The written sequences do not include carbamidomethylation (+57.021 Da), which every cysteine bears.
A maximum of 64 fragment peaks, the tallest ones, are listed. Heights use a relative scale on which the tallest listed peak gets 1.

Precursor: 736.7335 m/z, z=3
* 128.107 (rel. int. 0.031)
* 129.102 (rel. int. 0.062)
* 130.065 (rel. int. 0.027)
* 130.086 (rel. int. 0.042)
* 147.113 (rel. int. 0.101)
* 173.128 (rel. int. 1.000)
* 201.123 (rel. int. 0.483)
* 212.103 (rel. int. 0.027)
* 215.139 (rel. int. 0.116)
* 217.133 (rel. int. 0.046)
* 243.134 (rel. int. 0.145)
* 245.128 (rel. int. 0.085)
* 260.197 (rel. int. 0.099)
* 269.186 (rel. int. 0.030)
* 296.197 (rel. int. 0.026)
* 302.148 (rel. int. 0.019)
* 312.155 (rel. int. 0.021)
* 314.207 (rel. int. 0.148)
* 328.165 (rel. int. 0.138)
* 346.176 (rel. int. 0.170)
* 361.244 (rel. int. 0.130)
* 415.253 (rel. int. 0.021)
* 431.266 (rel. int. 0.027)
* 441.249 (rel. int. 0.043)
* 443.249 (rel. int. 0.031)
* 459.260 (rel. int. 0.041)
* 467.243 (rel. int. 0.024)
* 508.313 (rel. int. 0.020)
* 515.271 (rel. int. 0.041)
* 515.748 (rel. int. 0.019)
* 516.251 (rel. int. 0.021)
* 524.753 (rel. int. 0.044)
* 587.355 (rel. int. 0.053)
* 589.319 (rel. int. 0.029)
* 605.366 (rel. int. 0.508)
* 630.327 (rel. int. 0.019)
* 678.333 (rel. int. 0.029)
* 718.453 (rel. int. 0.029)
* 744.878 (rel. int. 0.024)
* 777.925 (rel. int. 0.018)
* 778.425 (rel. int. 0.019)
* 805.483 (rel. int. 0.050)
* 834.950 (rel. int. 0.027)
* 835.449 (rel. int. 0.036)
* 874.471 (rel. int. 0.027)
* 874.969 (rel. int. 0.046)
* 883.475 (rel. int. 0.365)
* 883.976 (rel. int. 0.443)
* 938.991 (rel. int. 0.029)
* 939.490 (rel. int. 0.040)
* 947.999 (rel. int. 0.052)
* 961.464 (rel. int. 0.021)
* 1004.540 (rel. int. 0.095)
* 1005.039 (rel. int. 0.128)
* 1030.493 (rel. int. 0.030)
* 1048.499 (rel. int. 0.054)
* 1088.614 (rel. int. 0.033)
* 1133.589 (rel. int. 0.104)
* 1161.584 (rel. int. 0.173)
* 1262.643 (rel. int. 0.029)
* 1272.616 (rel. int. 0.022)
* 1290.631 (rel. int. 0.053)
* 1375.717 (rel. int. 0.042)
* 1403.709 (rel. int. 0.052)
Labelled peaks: 173.13: a2; 605.37: y5; 201.12: b2; 883.98: y14²⁺ isotope; 883.48: y14²⁺; 346.18: PFT internal; 314.21: b3; 243.13: LE internal; 328.17: PFT-H2O internal; 361.24: y3; 1005.04: y16²⁺ isotope; 215.14: TL internal; 147.11: y1; 260.20: y2; 1004.54: y16²⁺; 245.13: PF internal; 129.10: y1-H2O; 587.36: y5-H2O; 948.00: y15²⁺; 1403.71: b11; 805.48: y7; 874.97: y14-NH3²⁺; 217.13: PF-CO internal; 1375.72: a11; 130.09: y1-NH3; 515.27: PNFR internal; 459.26: IPFT internal; 939.49: y15-H2O²⁺ isotope; 835.45: y13²⁺ isotope; 1088.61: y9; 443.25: b4; 678.33: PNFRY internal; 938.99: y15-H2O²⁺; 718.45: y6; 874.47: y14-H2O²⁺; 834.95: y13²⁺; 212.10: PN internal; 296.20: b3-H2O; 467.24: FRY internal; 415.25: a4; 508.31: y4; 778.43: y12²⁺ isotope; 777.93: y12²⁺
Top hit: SILEPNFRYPWSIPFTLK (almost certain)
Modifications: none; Monoisotopic mass: 2207.1779 Da; Intensity explained: 86%; Neutral mass: 2207.179 Da; Stretches of unproven order: S1-I2, F7-Y9, P10-W11

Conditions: The experiment used HCD for fragmentation. Sample: chemically synthesised peptides.